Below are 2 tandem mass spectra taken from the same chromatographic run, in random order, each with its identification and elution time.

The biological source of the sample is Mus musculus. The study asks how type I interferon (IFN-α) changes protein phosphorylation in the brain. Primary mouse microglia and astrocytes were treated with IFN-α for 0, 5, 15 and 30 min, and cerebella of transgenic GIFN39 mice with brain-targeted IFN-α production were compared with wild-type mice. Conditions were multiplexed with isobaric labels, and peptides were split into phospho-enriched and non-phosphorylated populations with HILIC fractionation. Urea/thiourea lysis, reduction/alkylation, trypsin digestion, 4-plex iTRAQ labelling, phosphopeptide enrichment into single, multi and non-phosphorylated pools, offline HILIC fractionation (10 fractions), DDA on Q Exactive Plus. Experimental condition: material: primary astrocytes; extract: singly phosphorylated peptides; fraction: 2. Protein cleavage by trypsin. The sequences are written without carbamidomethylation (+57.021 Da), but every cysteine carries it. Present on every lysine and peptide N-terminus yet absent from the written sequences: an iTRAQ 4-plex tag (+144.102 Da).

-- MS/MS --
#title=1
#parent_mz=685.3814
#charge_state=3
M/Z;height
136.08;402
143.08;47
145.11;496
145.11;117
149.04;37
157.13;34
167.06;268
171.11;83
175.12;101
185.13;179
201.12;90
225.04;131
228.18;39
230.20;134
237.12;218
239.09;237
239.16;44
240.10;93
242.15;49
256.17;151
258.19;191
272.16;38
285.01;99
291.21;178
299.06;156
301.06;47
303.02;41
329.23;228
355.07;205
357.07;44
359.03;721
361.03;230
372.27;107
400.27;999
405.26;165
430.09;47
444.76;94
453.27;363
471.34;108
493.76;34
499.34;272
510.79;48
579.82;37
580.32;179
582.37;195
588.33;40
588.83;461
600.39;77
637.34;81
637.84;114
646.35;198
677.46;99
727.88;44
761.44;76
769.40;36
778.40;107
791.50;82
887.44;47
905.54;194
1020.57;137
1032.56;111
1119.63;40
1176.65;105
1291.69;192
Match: LAAVTYN(deam)GVDNNKNK (very strong)
Peak assignments: {"136.08": "imm Y", "143.08": "AA internal", "145.11": "tag ion", "171.11": "AV internal", "201.12": "VT internal", "230.20": "a1", "242.15": "AAV internal", "258.19": "b1", "272.16": "AVT internal", "291.21": "y1", "329.23": "b2", "372.27": "a3", "400.27": "b3", "405.26": "y2", "444.76": "y5-NH3^2+", "453.27": "y5^2+", "471.34": "a4", "499.34": "b4", "510.79": "y6^2+", "579.82": "y8-H2O^2+", "580.32": "y8-NH3^2+", "582.37": "b5-H2O", "588.83": "y8^2+", "600.39": "b5", "637.34": "y9-H2O^2+", "637.84": "y9-NH3^2+", "646.35": "y9^2+", "677.46": "y3", "727.88": "y10^2+", "769.40": "y11-H2O^2+", "778.40": "y11^2+", "791.50": "y4", "905.54": "y5", "1020.57": "y6", "1119.63": "y7", "1176.65": "y8", "1291.69": "y9"}
RT (min): 76.6

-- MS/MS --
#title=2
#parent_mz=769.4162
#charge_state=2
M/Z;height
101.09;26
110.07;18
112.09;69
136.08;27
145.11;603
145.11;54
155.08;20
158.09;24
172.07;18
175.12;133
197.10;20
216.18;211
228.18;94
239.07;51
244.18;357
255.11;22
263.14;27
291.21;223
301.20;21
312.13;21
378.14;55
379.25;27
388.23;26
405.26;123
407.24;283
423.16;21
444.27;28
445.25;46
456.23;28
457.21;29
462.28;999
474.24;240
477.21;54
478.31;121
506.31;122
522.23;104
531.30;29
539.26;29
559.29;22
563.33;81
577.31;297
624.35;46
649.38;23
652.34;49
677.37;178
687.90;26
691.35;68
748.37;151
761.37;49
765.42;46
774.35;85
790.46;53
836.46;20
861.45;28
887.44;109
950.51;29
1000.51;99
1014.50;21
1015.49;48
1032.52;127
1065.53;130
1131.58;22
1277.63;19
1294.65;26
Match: VYVGNLGNN(deam)GNK (very strong)
Peak assignments: {"136.08": "imm Y", "145.11": "tag ion", "172.07": "GN internal", "216.18": "a1", "244.18": "b1", "263.14": "YV internal", "291.21": "y1", "379.25": "a2", "388.23": "y2-NH3", "405.26": "y2", "407.24": "b2", "444.27": "y3-H2O", "445.25": "y3-NH3", "462.28": "y3", "478.31": "a3", "506.31": "b3", "559.29": "y4-H2O", "563.33": "b4", "577.31": "y4", "649.38": "a5", "677.37": "b5", "691.35": "y5", "748.37": "y6", "790.46": "b6", "861.45": "y7", "1015.49": "y9-NH3", "1032.52": "y9", "1131.58": "y10", "1277.63": "y11-NH3", "1294.65": "y11"}
RT (min): 81.5